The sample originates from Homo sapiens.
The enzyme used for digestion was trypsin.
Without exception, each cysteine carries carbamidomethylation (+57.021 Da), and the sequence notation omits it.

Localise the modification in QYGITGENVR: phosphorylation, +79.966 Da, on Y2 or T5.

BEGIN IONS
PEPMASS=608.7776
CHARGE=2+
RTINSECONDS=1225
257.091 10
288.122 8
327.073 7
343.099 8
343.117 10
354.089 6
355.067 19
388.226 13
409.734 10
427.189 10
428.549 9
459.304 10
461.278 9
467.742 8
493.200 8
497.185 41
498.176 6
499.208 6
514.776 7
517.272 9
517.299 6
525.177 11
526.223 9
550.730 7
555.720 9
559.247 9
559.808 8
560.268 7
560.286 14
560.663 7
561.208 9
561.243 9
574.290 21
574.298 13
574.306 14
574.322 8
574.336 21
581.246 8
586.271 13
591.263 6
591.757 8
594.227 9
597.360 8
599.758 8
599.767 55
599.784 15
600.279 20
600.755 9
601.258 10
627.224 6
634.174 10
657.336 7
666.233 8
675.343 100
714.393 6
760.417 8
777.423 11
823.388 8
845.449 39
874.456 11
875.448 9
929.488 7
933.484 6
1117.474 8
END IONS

Modification at Y2 explains y6 at 675.343 and y8 at 845.449; modification at T5 does not. The site turns out to be Y2: QY[Phospho]GITGENVR.

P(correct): 90%
Interpreted peaks: 675.343 (y6) | 599.767 (prec-H2O++) | 845.449 (y8) | 355.067 (b2-NH3) | 388.226 (y3) | 574.298 (y5) | 525.177 (b4-NH3) | 517.272 (y4) | 288.122 (internal-TGE) | 657.336 (y6-H2O) | 354.089 (b2-H2O)